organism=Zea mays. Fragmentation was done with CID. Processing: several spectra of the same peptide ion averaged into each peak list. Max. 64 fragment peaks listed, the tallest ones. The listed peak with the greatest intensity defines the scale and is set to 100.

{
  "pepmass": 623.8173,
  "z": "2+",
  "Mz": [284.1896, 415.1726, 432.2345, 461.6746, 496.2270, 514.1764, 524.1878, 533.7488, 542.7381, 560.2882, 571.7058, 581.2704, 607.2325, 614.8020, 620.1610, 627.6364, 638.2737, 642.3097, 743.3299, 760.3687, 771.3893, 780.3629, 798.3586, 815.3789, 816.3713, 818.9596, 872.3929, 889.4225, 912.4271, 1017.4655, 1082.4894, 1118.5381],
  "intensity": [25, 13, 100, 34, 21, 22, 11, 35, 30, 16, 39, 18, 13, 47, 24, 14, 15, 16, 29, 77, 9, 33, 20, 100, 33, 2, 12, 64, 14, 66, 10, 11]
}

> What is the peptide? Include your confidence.
#1 KTQEAEQPTSK [99%]

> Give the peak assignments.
{"y4": 432.2345, "y5": 560.2882, "precursor-H2O++": 614.8020, "y7-NH3": 743.3299, "y7": 760.3687, "b7-NH3": 798.3586, "b7": 815.3789, "b7 isotope": 816.3713, "y8-NH3": 872.3929, "y8": 889.4225, "b8": 912.4271, "y9": 1017.4655, "b10-H2O": 1082.4894, "y10": 1118.5381}

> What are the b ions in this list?
b7 and b8.